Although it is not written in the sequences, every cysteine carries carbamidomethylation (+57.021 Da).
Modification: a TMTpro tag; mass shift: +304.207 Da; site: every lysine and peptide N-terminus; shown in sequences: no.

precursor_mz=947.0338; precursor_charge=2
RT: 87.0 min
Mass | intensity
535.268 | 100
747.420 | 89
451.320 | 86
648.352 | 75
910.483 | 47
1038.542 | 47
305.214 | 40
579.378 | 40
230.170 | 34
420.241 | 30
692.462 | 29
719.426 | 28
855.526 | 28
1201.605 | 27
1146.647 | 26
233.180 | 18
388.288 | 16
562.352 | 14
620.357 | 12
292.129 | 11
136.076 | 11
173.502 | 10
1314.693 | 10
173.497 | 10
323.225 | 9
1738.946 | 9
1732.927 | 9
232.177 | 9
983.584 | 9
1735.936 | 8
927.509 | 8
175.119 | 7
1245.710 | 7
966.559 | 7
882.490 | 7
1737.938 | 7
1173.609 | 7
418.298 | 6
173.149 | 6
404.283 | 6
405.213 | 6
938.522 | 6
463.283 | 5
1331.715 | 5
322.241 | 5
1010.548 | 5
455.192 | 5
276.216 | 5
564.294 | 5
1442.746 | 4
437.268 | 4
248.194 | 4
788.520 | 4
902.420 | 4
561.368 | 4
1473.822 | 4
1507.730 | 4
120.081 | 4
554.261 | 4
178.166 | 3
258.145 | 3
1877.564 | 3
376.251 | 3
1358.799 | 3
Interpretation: DDLVYQYLQK (99%)
Mods: only the fixed ones
Elemental formula: C75[13C]14H139N15[15N]4O25
Precursor mass error: -0.5 ppm
Matched intensity: 78%
Cleavages seen: 9 of 9
From protein: NHL repeat containing 2 (Nhlrc2, A0ABK0M4I3)
Location: 35-44
Organism: Rattus norvegicus
Measured neutral mass: 1892.053 Da
Residues the ladder does not order: none
Fragment assignments: 136.076 [imm(Y)] | 292.129 [int. YQ] | 305.214 [whole tag] | 405.213 [int. QYL] | 420.241 [b1] | 451.320 [y1] | 455.192 [int. YQY] | 535.268 [b2] | 554.261 [int. VYQY] | 561.368 [y2-H2O] | 562.352 [y2-NH3] | 579.378 [y2] | 620.357 [a3] | 648.352 [b3] | 692.462 [y3] | 719.426 [a4] | 747.420 [b4] | 855.526 [y4] | 882.490 [a5] | 910.483 [b5] | 938.522 [precursor-NH3 2+] | 966.559 [y5-NH3] | 983.584 [y5] | 1010.548 [a6] | 1038.542 [b6] | 1146.647 [y6] | 1173.609 [a7] | 1201.605 [b7] | 1245.710 [y7] | 1314.693 [b8] | 1358.799 [y8] | 1442.746 [b9] | 1473.822 [y9]

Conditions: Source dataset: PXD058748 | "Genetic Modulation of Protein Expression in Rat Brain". The biological source of the sample is Rattus norvegicus. Sample details: material: whole brain. The peptides come from proteins digested with trypsin. Acquisition details: instrument Orbitrap Fusion, fragmentation HCD.